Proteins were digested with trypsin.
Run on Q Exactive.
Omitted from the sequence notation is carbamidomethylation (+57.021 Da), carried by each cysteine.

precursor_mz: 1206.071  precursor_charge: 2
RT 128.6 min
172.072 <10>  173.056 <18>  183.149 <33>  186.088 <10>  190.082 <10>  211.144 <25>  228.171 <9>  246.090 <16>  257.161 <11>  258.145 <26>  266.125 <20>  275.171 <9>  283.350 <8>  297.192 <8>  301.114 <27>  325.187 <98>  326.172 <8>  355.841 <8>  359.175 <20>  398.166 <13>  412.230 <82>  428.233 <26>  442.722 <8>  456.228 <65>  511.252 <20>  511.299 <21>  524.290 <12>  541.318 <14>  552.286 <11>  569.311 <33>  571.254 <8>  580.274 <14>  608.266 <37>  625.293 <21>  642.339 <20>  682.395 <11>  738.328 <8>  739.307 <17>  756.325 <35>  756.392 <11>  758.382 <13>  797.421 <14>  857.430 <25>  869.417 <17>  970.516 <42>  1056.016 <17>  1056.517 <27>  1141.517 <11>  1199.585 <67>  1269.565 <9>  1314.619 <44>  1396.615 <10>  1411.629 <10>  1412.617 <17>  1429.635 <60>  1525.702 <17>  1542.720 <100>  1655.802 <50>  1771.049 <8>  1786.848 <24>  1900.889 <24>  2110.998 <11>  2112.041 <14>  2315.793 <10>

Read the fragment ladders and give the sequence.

For precursor m/z 1206.071 and charge 2+: neutral mass 2410.127 Da.

Take water plus a proton (19.018) as the start and read the y series from the C-terminus:
y2 275.171: +256.153 = tentatively K + Q, order unknown
y3 412.230: +137.059 = H
y4 511.299: +99.069 = V
y5 642.339: +131.040 = M
y7 857.430: +215.091 = tentatively N + T, or Q + S, order unknown
y8 970.516: +113.086 = L/I
y? 1199.585: +229.069 = tentatively D + N, order unknown
y? 1314.619: +115.034 = D
y? 1429.635: +115.016 = D
y? 1542.720: +113.085 = L/I
y? 1655.802: +113.082 = L/I
y? 1786.848: +131.046 = M
y? 1900.889: +114.041 = N
The gap from the last y ion to the whole peptide (MH+) is 510.25, which corresponds to an unread stretch

With a proton (1.007) as the starting point, the b ladder from the N-terminus reads:
b2 173.056: +172.049 = tentatively D + G, order unknown
b3 301.114: +128.058 = Q
b4 398.166: +97.052 = P
b5 511.252: +113.086 = L/I
b6 625.293: +114.041 = N
b8 869.417: +244.124 = tentatively F + P, or L/I + M, order unknown
b? 1269.565: +400.148 = an unread stretch

Given the precursor mass, the b ion at 1269.565 and the y ion at 1199.585 break bonds that are 57.01 apart: G
Given the precursor mass, the b ion at 1269.565 and the y ion at 970.516 break bonds that are 172.06 apart: tentatively D + G, order unknown

So far the sequence reads <gap 172.049>QPLNMLLDDG<gap 172.06>L<gap 215.091>MVH<gap 256.153>, with masses in place of the unread parts. Mass does not tell L from I, so L stands for either.

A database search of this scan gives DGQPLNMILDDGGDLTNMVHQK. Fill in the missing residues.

172.049: DG, 172.048 by calculation
172.06: GD, 172.048 by calculation
215.091: TN, 215.091 by calculation
256.153: QK, 256.154 by calculation
Its calculated mass is 2410.126 Da, and the precursor gives 2410.127.

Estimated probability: 99%
Fragment matches: b2 = 173.056, int(PL-CO) = 183.149, int(GQ) = 186.088, int(PL) = 211.144, int(NM) = 246.090, y2-H2O = 257.161, y2-NH3 = 258.145, int(HQ) = 266.125, y2 = 275.171, b3 = 301.114, int(PLN) = 325.187, int(LNM) = 359.175, b4 = 398.166, y3 = 412.230, int(PLNM) = 456.228, b5 = 511.252, y4 = 511.299, int(PLNMI) = 569.311, b6-NH3 = 608.266, b6 = 625.293, y5 = 642.339, int(PLNMIL) = 682.395, b7-H2O = 738.328, b7-NH3 = 739.307, y7 = 857.430, b8 = 869.417, y8 = 970.516, y19 2+ = 1056.016, y19 2+ iso1 = 1056.517, y11 = 1199.585, b12 = 1269.565, y12 = 1314.619, y13-H2O = 1411.629, y13-NH3 = 1412.617, y13 = 1429.635, y14-NH3 = 1525.702, y14 = 1542.720, y15 = 1655.802, y16 = 1786.848, y17 = 1900.889